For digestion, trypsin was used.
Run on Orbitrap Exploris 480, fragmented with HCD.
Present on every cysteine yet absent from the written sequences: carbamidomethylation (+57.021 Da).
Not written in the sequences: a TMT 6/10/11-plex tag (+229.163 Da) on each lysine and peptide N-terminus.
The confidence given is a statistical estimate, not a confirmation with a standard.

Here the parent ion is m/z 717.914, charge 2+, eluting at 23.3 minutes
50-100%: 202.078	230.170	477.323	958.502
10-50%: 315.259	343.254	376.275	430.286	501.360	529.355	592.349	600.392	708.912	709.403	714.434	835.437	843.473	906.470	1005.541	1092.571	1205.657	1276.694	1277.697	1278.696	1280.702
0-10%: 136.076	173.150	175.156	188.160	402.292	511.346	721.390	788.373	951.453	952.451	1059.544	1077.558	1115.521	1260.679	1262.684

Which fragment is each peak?
| m/z | ion |
|---|---|
| 230.170 | whole tag |
| 315.259 | a1 |
| 343.254 | b1 |
| 376.275 | y1 |
| 402.292 | a2 |
| 430.286 | b2 |
| 477.323 | y2 |
| 501.360 | a3 |
| 511.346 | b3-18 |
| 529.355 | b3 |
| 592.349 | y3 |
| 600.392 | b4 |
| 708.912 | precursor-18^2+ |
| 709.403 | precursor-17^2+ |
| 714.434 | b5 |
| 721.390 | y4 |
| 835.437 | y5 |
| 843.473 | b6 |
| 906.470 | y6 |
| 958.502 | b7 |
| 1005.541 | y7 |
| 1059.544 | b8 |
| 1092.571 | y8 |

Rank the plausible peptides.
LSVANEDTK
Est. probability: 99%

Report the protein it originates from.
Electron transfer flavoprotein subunit alpha/FixB family protein (EG352_04240, A0A1Z3W113, Chryseobacterium indologenes), residues 171 to 179; the same sequence is also encoded elsewhere (other genes: 3).

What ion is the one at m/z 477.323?
Assignment for m/z 477.323: y2, i.e. the last 2 residues (TK), charge 1+.

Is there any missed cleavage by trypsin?
No missed cleavages.